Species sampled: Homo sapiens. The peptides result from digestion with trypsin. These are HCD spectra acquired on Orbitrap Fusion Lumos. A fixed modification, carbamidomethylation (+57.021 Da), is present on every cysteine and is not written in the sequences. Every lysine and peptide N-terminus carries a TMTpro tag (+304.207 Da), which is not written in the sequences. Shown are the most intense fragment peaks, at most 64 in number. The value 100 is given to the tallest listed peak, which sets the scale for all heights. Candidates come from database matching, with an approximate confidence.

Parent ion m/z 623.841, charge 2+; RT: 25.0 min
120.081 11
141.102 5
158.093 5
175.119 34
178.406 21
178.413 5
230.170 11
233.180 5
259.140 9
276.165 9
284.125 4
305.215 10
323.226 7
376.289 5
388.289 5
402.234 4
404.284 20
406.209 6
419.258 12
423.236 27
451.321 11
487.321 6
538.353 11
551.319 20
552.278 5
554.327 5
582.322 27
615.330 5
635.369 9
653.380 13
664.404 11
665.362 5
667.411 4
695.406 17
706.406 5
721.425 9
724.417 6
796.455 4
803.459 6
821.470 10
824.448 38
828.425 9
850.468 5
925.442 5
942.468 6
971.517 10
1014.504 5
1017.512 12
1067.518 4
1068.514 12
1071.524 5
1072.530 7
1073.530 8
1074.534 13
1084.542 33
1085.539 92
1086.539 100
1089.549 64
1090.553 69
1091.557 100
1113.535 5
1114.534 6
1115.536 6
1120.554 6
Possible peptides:
1. NYIEFTR - 0.99
Theoretical neutral mass: 1245.6678 Da
Backbone bonds with an ion: 6 of 6
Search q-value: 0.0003
Precursor neutral mass: 1245.667 Da
Termini: one end was not made by the enzyme
Fragment matches:
120.081  imm. F
158.093  y1-NH3
175.119  y1
259.140  y2-NH3
276.165  y2
305.215  cleaved tag
406.209  y3-NH3
419.258  b1
423.236  y3
552.278  y4
554.327  a2
582.322  b2
615.330  prec-NH3²⁺
665.362  y5
667.411  a3
695.406  b3
796.455  a4
824.448  b4
828.425  y6
971.517  b5